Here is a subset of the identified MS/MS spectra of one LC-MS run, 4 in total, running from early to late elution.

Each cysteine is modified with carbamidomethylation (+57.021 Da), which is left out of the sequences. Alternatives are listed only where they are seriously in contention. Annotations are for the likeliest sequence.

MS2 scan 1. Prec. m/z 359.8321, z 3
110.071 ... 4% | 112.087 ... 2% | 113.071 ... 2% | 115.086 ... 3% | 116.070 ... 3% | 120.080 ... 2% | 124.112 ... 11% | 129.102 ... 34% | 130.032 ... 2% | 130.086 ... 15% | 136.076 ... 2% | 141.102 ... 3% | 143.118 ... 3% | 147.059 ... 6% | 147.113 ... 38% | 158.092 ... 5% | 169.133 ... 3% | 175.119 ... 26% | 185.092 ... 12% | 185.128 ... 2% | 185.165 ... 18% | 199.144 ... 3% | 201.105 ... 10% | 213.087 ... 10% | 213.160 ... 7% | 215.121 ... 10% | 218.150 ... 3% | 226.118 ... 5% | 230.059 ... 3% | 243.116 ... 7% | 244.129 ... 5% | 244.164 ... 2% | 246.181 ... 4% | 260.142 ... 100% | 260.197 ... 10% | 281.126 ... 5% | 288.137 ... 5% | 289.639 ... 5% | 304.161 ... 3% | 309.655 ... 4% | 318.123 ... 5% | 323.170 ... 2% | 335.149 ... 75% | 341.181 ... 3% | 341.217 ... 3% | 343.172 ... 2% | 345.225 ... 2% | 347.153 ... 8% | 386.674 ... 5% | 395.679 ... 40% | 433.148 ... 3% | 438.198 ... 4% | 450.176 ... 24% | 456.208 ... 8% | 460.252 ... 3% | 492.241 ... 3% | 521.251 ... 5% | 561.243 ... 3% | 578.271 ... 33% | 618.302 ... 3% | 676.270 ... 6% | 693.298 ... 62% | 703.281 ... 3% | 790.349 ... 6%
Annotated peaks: [(112.087, "imm R-NH3"), (147.059, "a1"), (158.092, "y1-NH3"), (175.119, "y1"), (185.092, "internal PD-CO"), (213.087, "internal PD"), (244.129, "internal DK"), (260.142, "a2"), (281.126, "y4-NH3++"), (288.137, "b2"), (289.639, "y4++"), (318.123, "y2-NH3"), (335.149, "y2"), (341.181, "internal PDK"), (347.153, "y5++"), (386.674, "y6-H2O++"), (395.679, "y6++"), (433.148, "y3-NH3"), (450.176, "y3"), (456.208, "internal PDKD"), (561.243, "y4-NH3"), (578.271, "y4"), (676.270, "y5-NH3"), (693.298, "y5"), (790.349, "y6")]
Best candidate: (+43.01)-MLPDKDCR
How sure: high
Precursor mass error: +0.2 ppm
Backbone bonds with an ion: 6 of 7
Species: Homo sapiens
Residues the ladder does not order: M1-L2

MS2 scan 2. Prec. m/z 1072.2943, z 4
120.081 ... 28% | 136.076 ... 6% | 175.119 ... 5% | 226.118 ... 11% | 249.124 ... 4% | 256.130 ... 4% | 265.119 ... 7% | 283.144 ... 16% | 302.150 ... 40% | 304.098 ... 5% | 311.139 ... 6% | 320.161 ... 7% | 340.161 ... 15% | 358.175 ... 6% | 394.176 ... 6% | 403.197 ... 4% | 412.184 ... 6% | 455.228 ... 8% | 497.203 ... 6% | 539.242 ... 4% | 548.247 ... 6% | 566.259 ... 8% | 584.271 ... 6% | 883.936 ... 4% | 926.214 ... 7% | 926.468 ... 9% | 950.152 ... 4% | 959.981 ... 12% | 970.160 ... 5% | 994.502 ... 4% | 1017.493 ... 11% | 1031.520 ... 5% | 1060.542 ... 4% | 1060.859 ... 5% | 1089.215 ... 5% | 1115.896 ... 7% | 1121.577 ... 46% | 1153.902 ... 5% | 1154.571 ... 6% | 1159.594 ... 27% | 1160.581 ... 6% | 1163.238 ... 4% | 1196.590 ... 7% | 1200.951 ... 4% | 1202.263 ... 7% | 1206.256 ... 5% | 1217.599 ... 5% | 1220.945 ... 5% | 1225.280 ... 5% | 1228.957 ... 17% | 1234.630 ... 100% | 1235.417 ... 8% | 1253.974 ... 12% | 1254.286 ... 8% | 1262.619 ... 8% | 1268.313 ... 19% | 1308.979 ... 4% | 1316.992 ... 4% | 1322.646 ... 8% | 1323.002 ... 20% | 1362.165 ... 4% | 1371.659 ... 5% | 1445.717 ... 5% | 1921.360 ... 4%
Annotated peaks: [(120.081, "imm F"), (136.076, "imm Y"), (175.119, "y1"), (226.118, "internal PQ"), (249.124, "internal TF"), (265.119, "internal YT"), (283.144, "internal FY-CO"), (302.150, "b3-H2O"), (311.139, "internal FY"), (320.161, "b3"), (340.161, "internal PQN"), (394.176, "internal TFY-H2O"), (412.184, "internal TFY"), (566.259, "b5-H2O"), (584.271, "b5"), (959.981, "y15++"), (1017.493, "y16++"), (1121.577, "y29+++"), (1159.594, "y30+++"), (1234.630, "y32+++"), (1268.313, "y33+++")]
Best candidate: ATFYTPQNPSSLAPAPLRPLEDREQLYSTILSHQCQR picked at isotope +1
How sure: fairly high
Backbone bonds with an ion: 8 of 36
Species: Homo sapiens
Residues the ladder does not order: A1-F3, P6-Q7, P9-E21, R23-Q36

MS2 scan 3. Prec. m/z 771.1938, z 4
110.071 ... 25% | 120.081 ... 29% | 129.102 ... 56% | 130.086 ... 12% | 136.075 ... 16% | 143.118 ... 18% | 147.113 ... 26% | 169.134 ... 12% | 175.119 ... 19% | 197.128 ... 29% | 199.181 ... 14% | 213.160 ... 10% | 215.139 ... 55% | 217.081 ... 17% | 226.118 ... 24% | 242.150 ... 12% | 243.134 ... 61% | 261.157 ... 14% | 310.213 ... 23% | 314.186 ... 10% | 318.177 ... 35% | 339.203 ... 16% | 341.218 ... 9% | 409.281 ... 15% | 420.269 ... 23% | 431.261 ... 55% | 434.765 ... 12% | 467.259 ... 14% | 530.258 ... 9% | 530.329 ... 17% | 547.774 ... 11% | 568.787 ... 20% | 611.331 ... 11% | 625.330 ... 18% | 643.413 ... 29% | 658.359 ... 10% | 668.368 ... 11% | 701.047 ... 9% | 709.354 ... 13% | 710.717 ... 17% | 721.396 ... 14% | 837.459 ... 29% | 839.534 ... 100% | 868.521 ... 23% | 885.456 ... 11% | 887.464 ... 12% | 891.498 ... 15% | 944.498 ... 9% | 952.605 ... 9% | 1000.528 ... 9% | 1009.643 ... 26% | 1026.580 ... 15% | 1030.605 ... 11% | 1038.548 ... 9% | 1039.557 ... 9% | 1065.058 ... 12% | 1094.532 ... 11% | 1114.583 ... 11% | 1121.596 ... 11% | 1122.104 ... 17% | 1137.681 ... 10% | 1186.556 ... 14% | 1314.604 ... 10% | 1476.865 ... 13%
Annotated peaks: [(110.071, "imm H"), (129.102, "y1-H2O"), (130.086, "y1-NH3"), (147.113, "y1"), (169.134, "internal PV-CO"), (197.128, "internal PV"), (213.160, "internal VL"), (215.139, "a2"), (226.118, "internal PQ"), (242.150, "internal QL"), (243.134, "b2"), (261.157, "y2"), (310.213, "internal IPV"), (318.177, "y3"), (339.203, "internal PQL"), (341.218, "internal NLL"), (409.281, "internal PVLV"), (420.269, "y8++"), (431.261, "y4"), (467.259, "internal PQLQ"), (530.329, "y5"), (568.787, "b10++"), (625.330, "b11++"), (643.413, "y6"), (839.534, "y8"), (1009.643, "y10")]
Best candidate: IEASKNELHNLLDKPQLQGIPVLVLGNK picked at isotope +1
How sure: fairly high
Backbone bonds with an ion: 11 of 27
Species: Homo sapiens
Residues the ladder does not order: I1-E2, A3-N10, L12-Q18, G19-I20, P21-V22

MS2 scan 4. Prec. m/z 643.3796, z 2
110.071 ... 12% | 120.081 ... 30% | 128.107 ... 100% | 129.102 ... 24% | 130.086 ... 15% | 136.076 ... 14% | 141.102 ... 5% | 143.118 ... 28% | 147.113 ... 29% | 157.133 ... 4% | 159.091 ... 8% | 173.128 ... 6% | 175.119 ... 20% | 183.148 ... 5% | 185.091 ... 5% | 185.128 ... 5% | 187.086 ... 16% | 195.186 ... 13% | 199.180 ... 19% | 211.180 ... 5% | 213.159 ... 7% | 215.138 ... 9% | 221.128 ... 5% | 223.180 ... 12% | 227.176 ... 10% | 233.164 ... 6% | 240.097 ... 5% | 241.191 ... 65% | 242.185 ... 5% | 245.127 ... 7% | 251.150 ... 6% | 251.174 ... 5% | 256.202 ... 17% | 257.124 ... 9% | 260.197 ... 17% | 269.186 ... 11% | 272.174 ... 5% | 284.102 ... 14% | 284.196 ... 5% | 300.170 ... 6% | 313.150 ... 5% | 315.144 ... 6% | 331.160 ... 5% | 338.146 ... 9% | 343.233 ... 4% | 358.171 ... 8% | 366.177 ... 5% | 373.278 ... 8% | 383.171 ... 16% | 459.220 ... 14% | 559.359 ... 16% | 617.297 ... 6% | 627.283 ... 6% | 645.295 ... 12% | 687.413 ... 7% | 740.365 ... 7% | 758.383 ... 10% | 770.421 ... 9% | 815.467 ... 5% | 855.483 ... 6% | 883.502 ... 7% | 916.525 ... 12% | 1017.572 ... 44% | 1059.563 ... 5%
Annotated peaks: [(128.107, "a1"), (129.102, "y1-H2O"), (130.086, "y1-NH3"), (147.113, "y1"), (159.091, "imm W"), (199.180, "internal LI-CO"), (215.138, "internal IT"), (227.176, "internal LI"), (241.191, "a2"), (242.185, "y2-H2O"), (251.174, "b2-H2O"), (257.124, "internal QQ"), (260.197, "y2"), (269.186, "b2"), (272.174, "internal WL-CO"), (300.170, "internal WL"), (313.150, "internal TTQ-H2O"), (315.144, "internal QW"), (331.160, "internal TTQ"), (358.171, "internal TQQ"), (373.278, "y3"), (459.220, "internal TTQQ"), (559.359, "y4"), (687.413, "y5"), (916.525, "y7"), (1017.572, "y8")]
Best candidate: (+42.01)-LITTQQWLIK
How sure: high
Precursor mass error: +0.4 ppm
Backbone bonds with an ion: 7 of 9
Species: Homo sapiens
Residues the ladder does not order: L1-I2, T4-Q5

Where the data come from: The sample comes from Homo sapiens. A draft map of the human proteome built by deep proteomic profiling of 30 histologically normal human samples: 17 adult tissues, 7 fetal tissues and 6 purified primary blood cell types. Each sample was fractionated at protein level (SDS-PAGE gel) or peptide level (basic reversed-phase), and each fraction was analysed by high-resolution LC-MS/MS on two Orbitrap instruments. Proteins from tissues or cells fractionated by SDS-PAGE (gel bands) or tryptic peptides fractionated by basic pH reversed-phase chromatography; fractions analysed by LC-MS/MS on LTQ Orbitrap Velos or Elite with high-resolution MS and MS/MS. Experimental condition: clinical group: histologically normal; time: adult; material: B cells; extract: SDS-PAGE gel protein fractionation; method: gel fractionation, LTQ Orbitrap Elite; fraction: 21. Digestion of the proteins employed trypsin. These are HCD spectra.